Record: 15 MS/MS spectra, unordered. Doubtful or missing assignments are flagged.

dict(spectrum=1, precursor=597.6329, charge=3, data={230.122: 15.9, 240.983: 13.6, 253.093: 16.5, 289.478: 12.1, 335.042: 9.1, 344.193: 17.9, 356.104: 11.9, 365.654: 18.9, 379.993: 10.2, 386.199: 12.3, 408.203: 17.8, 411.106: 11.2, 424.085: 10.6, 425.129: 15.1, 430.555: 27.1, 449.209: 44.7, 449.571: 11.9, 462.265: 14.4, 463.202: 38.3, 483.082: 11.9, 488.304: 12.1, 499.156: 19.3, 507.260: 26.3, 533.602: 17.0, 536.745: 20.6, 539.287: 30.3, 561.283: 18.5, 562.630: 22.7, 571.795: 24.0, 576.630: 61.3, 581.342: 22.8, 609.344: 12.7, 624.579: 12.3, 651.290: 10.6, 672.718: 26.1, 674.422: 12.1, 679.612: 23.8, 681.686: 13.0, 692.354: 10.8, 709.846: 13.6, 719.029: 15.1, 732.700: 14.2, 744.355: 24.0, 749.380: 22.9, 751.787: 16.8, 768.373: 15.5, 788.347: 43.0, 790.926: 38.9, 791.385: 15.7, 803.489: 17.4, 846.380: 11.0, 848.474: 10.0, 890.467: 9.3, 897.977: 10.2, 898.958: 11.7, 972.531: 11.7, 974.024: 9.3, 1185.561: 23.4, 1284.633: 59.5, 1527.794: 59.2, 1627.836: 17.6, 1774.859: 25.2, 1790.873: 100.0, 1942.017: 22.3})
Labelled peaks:
- y3-CH4SO+, 344.193
- b6++, 463.202
- y4+, 507.260
- b7++, 536.745
- b4+, 651.290
- b10++, 692.354
- y11++, 744.355
- b11++, 749.380
- b5+, 788.347
- b8+, 1185.561
- b9+, 1284.633
- precursor+, 1790.873
Peptide matches:
  FREW[Dioxidation]HHFLVVNM[Oxidation]K	strong
Share of listed intensity explained: 29%
Backbone bonds with an ion: 9 of 12
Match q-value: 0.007
Taxon: Mus musculus

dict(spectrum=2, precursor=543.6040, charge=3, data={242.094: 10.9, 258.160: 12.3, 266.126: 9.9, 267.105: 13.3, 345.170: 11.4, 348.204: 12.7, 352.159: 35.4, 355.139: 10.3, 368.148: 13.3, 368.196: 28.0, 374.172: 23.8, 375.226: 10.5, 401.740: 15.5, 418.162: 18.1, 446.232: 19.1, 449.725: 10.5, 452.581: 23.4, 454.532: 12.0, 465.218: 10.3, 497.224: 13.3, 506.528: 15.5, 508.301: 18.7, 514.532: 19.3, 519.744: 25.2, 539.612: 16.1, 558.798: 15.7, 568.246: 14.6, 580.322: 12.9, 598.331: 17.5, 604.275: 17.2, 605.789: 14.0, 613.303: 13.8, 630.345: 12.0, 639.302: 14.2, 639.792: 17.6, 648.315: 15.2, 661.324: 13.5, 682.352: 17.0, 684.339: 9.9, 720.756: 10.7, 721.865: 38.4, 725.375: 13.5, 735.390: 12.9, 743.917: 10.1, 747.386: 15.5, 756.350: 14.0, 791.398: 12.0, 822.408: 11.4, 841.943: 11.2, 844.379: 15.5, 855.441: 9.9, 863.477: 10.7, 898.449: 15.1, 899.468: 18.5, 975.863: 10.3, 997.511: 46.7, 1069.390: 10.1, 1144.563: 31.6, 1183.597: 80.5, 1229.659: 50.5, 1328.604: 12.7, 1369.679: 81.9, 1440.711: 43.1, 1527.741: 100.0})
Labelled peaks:
- y6++, 368.196
- y7++, 449.725
- y5-H2O+, 580.322
- y5+, 598.331
- b10-H2O++, 639.792
- y6+, 735.390
- y7+, 898.449
- y8+, 997.511
- y9+, 1183.597
- y10+, 1369.679
- y11+, 1440.711
- y12+, 1527.741
Peptide matches:
  TSAWWVYHHQVSK	very strong
Share of listed intensity explained: 36%
Backbone bonds with an ion: 8 of 12
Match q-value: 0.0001
Taxon: Mus musculus

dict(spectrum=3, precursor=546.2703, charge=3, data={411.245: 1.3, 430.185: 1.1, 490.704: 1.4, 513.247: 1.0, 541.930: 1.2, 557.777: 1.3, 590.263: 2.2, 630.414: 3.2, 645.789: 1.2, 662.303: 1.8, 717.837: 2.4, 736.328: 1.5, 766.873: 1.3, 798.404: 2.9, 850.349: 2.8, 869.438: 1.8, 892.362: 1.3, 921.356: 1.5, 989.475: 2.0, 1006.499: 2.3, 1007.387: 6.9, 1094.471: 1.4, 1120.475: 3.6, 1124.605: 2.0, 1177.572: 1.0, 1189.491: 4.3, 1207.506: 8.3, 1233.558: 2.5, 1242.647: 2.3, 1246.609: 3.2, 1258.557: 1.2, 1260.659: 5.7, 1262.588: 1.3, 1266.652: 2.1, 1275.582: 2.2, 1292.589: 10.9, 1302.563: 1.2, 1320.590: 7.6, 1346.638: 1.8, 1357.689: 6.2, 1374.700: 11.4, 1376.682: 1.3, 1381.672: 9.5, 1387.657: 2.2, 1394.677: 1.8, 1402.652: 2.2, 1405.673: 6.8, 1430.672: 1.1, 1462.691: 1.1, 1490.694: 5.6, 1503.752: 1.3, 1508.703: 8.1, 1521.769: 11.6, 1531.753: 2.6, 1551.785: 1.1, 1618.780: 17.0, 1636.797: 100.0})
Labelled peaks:
- y6+, 630.414
- b8+, 1007.387
- b9+, 1120.475
- b10-H2O+, 1189.491
- b10+, 1207.506
- y11-H2O+, 1242.647
- y11+, 1260.659
- a11+, 1292.589
- b11+, 1320.590
- y12+, 1374.700
- a13+, 1462.691
- b13+, 1490.694
- y13-H2O+, 1503.752
- y13+, 1521.769
- precursor+, 1636.797
Peptide matches:
  DFNHINVELSLLGK + a calcium ion in place of two protons (+37.947 Da) (site open)	strong

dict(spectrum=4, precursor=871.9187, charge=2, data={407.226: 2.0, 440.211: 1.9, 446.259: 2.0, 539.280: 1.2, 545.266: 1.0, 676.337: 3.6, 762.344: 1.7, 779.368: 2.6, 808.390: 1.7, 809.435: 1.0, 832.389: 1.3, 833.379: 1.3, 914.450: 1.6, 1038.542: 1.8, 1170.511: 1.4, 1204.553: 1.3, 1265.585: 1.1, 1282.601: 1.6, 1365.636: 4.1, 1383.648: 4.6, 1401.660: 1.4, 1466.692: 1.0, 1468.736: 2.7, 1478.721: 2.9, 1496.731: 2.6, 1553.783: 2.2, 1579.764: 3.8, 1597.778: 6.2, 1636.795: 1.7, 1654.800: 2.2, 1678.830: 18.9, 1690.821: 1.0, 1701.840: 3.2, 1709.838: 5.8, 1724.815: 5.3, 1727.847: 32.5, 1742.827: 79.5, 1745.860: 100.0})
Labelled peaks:
- y3+, 407.226
- b5+, 440.211
- b6+, 539.280
- b7+, 676.337
- b9+, 914.450
- y9+, 1204.553
- precursor+, 1742.827
Peptide matches:
  PGGIDVHTHFQM[Oxidation]PYK	strong
Share of listed intensity explained: 29%
Backbone bonds with an ion: 5 of 14
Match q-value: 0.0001
Taxon: Mus musculus

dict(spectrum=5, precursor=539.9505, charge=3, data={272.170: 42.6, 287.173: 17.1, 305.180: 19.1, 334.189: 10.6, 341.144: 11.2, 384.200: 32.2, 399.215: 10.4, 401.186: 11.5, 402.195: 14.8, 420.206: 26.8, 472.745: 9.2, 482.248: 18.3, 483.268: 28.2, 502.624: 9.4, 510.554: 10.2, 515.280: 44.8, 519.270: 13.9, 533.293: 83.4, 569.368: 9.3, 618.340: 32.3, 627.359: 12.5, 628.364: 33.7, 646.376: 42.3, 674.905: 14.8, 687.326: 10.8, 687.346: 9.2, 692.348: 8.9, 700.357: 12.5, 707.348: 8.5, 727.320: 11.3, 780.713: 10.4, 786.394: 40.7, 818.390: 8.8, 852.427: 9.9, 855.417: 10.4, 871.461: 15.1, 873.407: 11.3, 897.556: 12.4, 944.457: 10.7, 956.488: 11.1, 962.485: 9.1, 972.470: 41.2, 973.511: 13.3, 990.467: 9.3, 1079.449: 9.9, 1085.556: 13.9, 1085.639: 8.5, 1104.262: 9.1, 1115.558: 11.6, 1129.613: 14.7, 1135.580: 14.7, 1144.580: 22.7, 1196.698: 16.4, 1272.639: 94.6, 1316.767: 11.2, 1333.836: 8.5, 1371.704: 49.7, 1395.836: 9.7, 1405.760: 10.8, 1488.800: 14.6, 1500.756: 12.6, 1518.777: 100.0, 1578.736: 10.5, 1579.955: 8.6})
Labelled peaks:
- y3-H2O+, 287.173
- y3+, 305.180
- int. FVH, 384.200
- y4-H2O+, 402.195
- y4+, 420.206
- b4+, 483.268
- y5-H2O+, 515.280
- y5+, 533.293
- y6-H2O+, 628.364
- y6+, 646.376
- b7+, 786.394
- y8-H2O+, 871.461
- b8+, 972.470
- b9+, 1085.556
- y10+, 1135.580
- y11+, 1272.639
- y12+, 1371.704
- y13-H2O+, 1500.756
- y13+, 1518.777
Peptide matches:
  VFVHYT[Dehydrated]GWLLDGTK	moderate

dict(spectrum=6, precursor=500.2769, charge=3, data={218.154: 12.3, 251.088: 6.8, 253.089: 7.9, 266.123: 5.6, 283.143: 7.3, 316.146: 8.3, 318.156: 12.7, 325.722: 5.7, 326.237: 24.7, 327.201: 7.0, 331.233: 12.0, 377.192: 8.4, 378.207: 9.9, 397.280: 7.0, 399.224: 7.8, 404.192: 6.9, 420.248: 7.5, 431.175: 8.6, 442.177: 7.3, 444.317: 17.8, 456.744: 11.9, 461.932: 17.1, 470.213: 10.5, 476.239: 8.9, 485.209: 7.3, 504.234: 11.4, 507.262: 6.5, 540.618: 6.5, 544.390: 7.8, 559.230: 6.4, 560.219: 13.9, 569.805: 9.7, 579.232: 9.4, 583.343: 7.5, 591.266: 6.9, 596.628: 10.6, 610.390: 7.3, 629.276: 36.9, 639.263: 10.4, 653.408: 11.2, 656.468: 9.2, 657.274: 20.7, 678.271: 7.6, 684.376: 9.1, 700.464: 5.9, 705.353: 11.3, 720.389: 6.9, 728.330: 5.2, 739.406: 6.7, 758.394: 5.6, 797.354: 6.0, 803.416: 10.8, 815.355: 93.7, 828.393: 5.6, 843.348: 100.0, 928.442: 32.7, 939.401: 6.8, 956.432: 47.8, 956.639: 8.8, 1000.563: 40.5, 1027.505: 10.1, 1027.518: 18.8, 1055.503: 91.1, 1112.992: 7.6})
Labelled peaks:
- b2+, 253.089
- int. HT[Dehydrated]P, 318.156
- y3+, 331.233
- int. VIIA, 397.280
- y4+, 444.317
- y12+++, 461.932
- int. HT[Dehydrated]PW, 504.234
- b5+, 560.219
- a6+, 629.276
- b6-H2O+, 639.263
- y6+, 656.468
- b6+, 657.274
- a7+, 815.355
- b7+, 843.348
- a8+, 928.442
- b8+, 956.432
- a9+, 1027.505
- b9+, 1055.503
Peptide matches:
  DHSHT[Dehydrated]PWIVIIAK	weak
  DHS[Dehydrated]HTPWIVIIAK	very weak
Too few site-determining ions to place the modification firmly.
Taxon: Mus musculus

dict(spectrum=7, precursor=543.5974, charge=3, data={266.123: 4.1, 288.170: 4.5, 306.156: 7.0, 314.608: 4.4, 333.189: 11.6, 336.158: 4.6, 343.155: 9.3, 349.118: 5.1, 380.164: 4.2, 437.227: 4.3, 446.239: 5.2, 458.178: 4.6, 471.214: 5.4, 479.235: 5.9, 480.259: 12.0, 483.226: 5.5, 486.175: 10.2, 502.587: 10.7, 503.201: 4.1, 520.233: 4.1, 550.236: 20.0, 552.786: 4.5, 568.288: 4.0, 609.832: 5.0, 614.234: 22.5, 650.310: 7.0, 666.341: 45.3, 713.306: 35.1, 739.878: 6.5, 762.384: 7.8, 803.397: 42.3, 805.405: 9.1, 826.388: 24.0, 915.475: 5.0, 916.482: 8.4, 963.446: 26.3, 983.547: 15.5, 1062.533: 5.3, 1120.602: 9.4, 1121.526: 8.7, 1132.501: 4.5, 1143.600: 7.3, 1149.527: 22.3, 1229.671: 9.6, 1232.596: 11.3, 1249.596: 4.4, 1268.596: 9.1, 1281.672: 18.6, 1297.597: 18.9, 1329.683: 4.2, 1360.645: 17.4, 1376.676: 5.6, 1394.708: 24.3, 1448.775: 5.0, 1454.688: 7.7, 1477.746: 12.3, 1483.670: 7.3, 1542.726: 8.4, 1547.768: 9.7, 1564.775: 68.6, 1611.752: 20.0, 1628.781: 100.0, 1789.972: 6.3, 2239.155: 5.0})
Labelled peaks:
- y2+, 333.189
- b3+, 349.118
- int. NHQ, 380.164
- int. IHW, 437.227
- a4+, 458.178
- int. HWF, 471.214
- int. NHQV, 479.235
- y3+, 480.259
- b4+, 486.175
- int. WFW, 520.233
- b5-CH4SO+, 550.236
- b5+, 614.234
- y4+, 666.341
- b6+, 713.306
- b7-CH4SO+, 762.384
- y5+, 803.397
- b7+, 826.388
- y6+, 916.482
- b8+, 963.446
- a9+, 1121.526
- b9-NH3+, 1132.501
- y8+, 1143.600
- b9+, 1149.527
- b10-CH4SO+, 1232.596
- y10+, 1394.708
- y11-CH4SO+, 1477.746
- precursor+, 1628.781
Peptide matches:
  SM[Oxidation]NHQVIHWFWK	very strong
Share of listed intensity explained: 58%
Backbone bonds with an ion: 9 of 11
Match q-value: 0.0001
Taxon: Mus musculus

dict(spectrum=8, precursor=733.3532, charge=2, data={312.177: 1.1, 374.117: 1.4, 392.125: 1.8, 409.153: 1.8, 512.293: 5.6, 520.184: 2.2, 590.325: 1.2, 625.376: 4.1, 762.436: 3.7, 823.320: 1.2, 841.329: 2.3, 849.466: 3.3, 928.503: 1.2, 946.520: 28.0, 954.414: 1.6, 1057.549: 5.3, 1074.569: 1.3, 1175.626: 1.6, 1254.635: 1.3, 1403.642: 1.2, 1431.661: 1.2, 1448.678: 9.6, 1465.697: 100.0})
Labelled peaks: none
Peptide matches: no confident match

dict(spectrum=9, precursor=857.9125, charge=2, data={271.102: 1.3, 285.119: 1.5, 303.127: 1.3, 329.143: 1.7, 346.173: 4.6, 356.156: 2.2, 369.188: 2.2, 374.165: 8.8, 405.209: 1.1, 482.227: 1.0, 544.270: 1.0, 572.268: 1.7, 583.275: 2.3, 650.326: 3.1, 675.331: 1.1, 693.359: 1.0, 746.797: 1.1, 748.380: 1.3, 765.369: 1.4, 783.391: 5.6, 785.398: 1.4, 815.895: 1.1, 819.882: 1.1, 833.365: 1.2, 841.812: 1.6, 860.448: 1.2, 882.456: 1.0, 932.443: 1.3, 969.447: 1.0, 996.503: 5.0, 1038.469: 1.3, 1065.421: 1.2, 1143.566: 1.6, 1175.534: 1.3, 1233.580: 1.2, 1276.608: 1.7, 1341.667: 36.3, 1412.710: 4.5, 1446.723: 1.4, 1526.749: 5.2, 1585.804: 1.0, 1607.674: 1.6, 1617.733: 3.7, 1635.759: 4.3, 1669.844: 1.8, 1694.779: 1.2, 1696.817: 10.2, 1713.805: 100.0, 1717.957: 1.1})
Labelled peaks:
- b4-H2O+, 285.119
- b4+, 303.127
- a5+, 346.173
- b5-H2O+, 356.156
- b5+, 374.165
- y4+, 482.227
- a7+, 544.270
- b7+, 572.268
- y5+, 583.275
- y7-H2O+, 765.369
- y7+, 783.391
- b9+, 833.365
- y8+, 882.456
- b10+, 932.443
- y9+, 996.503
- y10+, 1143.566
- y12+, 1341.667
- y13+, 1412.710
- y15+, 1526.749
Peptide matches:
  STGGAPTFNVTVTM[Dioxidation]TAK	strong
Share of listed intensity explained: 36%
Backbone bonds with an ion: 9 of 16
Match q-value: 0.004
Taxon: Mus musculus

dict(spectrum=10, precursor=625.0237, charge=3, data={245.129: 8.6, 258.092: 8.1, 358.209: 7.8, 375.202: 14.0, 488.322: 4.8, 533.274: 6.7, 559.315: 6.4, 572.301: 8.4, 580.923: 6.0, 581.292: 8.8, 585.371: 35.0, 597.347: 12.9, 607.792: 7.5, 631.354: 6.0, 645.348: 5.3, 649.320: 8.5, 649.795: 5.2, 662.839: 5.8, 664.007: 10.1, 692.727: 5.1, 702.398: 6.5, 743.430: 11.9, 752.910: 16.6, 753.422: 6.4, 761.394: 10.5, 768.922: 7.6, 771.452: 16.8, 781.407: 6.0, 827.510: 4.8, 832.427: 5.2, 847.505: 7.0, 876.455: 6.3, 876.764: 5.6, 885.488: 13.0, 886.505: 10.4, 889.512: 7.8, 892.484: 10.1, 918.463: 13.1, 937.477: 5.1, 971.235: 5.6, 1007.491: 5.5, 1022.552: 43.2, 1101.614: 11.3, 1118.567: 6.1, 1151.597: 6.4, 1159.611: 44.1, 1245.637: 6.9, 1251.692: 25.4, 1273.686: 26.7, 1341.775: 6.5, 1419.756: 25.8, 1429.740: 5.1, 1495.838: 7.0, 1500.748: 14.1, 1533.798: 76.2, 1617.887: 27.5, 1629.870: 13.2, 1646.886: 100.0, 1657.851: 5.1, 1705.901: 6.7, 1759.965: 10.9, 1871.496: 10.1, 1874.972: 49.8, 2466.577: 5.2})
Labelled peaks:
- int. INF, 375.202
- y4+, 488.322
- y5+, 585.371
- y6+, 771.452
- y7+, 885.488
- y8+, 1022.552
- y9+, 1159.611
- y11+, 1419.756
- y12+, 1533.798
- y13-NH3+, 1629.870
- y13+, 1646.886
- y14+, 1759.965
Peptide matches:
  LLINFIHHNWPSLLR	very strong
Share of listed intensity explained: 44%
Backbone bonds with an ion: 10 of 14
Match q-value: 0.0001
Taxon: Mus musculus

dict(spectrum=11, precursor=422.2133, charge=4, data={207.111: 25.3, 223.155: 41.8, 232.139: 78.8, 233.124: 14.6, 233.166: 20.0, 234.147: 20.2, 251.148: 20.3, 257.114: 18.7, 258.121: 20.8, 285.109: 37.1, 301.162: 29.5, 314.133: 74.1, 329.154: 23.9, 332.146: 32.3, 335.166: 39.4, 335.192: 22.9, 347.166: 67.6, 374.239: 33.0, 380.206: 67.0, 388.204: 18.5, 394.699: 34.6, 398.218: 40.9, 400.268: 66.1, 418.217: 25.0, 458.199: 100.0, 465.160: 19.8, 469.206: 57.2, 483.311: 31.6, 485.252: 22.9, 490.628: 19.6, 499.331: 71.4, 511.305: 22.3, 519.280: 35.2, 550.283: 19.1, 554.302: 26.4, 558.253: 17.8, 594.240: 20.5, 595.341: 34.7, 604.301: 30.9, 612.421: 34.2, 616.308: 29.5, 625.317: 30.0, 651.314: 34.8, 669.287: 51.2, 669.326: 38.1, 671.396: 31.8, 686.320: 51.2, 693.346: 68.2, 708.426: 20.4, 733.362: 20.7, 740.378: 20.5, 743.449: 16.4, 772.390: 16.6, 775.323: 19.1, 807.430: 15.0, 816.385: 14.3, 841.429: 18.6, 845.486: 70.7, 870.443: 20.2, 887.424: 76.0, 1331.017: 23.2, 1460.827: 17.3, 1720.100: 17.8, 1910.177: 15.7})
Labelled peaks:
- y2+, 232.139
- b3-H2O+, 314.133
- y3+, 329.154
- b3+, 332.146
- b6++, 335.166
- b4+, 469.206
- int. HLSF, 485.252
- y5+, 558.253
- b6-H2O+, 651.314
- y6-NH3+, 669.287
- b6+, 669.326
- y6+, 686.320
- b7+, 816.385
- y8+, 870.443
- b8+, 887.424
Peptide matches:
  GHHHLSFALQTQN[Ammonia-loss]GR	weak
  GHHHLSFALQTQ[Ammonia-loss]NGR	very weak
Too few site-determining ions to place the modification firmly.

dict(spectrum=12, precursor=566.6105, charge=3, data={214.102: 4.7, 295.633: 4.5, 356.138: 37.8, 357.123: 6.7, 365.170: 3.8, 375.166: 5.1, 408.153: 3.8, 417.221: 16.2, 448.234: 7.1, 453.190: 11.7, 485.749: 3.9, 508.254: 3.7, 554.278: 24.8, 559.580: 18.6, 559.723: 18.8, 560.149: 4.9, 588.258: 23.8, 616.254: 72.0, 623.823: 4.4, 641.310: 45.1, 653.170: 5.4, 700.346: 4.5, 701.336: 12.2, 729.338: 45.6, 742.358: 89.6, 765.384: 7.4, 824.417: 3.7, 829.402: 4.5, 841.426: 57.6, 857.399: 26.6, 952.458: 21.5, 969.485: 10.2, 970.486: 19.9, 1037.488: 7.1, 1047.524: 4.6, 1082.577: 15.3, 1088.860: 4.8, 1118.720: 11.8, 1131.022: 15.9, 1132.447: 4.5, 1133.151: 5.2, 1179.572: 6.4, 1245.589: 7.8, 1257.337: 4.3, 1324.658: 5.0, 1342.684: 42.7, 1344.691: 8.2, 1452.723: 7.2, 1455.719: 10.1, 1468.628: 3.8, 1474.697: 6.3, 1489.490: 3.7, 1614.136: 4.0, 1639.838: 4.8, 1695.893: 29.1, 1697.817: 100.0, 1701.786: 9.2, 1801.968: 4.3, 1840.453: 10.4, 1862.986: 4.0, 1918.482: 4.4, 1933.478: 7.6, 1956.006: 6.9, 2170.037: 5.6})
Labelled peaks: none
Peptide matches: unknown

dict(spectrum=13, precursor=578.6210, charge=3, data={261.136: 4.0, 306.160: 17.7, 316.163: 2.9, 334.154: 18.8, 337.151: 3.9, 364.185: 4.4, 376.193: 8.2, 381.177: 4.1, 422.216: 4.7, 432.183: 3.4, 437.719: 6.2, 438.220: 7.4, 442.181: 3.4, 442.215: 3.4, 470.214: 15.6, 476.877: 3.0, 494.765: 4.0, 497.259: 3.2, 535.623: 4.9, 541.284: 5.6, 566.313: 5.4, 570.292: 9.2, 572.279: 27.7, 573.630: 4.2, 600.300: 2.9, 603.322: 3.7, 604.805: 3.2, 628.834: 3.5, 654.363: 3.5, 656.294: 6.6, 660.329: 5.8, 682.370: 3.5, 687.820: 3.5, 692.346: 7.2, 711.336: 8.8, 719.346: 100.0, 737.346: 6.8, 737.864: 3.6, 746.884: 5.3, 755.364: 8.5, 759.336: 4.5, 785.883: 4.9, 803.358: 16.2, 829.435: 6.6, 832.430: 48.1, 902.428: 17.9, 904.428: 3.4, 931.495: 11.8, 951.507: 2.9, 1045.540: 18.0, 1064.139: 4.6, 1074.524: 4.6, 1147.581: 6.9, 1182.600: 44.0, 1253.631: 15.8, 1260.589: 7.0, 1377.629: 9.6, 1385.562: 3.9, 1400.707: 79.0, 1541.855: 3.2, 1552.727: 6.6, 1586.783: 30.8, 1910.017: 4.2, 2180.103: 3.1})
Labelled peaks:
- a2+, 306.160
- b2+, 334.154
- y3+, 376.193
- int. AHNV, 422.216
- int. FAHN, 470.214
- y5+, 572.279
- y12-NH3++, 692.346
- y6+, 719.346
- b6+, 803.358
- y7+, 832.430
- b7+, 902.428
- y8+, 931.495
- y9+, 1045.540
- y10+, 1182.600
- y11+, 1253.631
- y12+, 1400.707
- y13+, 1586.783
Peptide matches:
  FWFAHNVLFN[Ammonia-loss]VSNR	moderate

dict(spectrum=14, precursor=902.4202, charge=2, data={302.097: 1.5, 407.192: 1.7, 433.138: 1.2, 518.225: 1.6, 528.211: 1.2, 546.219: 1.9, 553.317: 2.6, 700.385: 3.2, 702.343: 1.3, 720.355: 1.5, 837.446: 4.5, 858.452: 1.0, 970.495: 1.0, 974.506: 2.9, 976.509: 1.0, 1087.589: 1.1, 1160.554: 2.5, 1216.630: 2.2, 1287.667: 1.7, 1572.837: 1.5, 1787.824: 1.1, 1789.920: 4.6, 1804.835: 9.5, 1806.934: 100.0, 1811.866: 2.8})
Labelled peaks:
- b3+, 302.097
- b4+, 433.138
- a5+, 518.225
- b5-H2O+, 528.211
- b5+, 546.219
Peptide matches:
  EGDMIVC[Carbamidomethyl]AAYAHELPK	weak

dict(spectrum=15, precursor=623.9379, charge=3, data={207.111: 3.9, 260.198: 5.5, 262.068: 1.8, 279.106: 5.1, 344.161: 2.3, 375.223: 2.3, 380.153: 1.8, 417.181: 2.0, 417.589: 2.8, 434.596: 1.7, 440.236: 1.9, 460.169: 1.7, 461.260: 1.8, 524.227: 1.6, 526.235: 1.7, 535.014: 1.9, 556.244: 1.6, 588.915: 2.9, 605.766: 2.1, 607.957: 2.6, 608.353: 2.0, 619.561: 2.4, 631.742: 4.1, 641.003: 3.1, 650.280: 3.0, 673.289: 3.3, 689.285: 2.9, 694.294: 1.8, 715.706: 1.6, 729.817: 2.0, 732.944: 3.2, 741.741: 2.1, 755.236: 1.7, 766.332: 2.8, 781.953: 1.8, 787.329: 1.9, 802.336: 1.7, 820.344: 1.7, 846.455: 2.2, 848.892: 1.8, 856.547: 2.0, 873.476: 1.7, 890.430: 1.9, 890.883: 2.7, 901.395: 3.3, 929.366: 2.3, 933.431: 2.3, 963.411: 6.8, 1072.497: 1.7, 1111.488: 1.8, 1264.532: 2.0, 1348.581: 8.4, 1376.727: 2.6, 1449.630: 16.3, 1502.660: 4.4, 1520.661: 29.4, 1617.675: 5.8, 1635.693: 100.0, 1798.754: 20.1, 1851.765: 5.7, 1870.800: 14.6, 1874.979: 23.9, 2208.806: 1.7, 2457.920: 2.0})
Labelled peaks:
- a2+, 207.111
- y2+, 260.198
- y3+, 375.223
- y5+, 650.280
- y15-H2O++, 890.883
- y8+, 963.411
- y11+, 1348.581
- y12+, 1449.630
- y13-H2O+, 1502.660
- y13+, 1520.661
- y14-H2O+, 1617.675
- y14+, 1635.693
- y15+, 1798.754
Peptide matches:
  AYDATTHFET[Dehydrated]TC[Carbamidomethyl]DDIK	very weak
  AYDATTHFETT[Dehydrated]C[Carbamidomethyl]DDIK	very weak
  AYDATTHFE[Dehydrated]TTC[Carbamidomethyl]DDIK	very weak
  AYDATT[Dehydrated]HFETTC[Carbamidomethyl]DDIK	very weak
Too few site-determining ions to place the modification firmly.
Taxon: Mus musculus

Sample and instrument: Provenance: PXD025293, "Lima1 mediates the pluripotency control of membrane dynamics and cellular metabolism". Source organism: Mus musculus. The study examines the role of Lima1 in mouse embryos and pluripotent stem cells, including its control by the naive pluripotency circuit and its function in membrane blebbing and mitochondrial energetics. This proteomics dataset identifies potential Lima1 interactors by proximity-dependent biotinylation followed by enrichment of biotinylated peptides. Proteins were cut into peptides with trypsin. Recorded on timsTOF Pro. These are deconvoluted peaks, so an ion of higher charge, the precursor included, can appear at its 1+ m/z.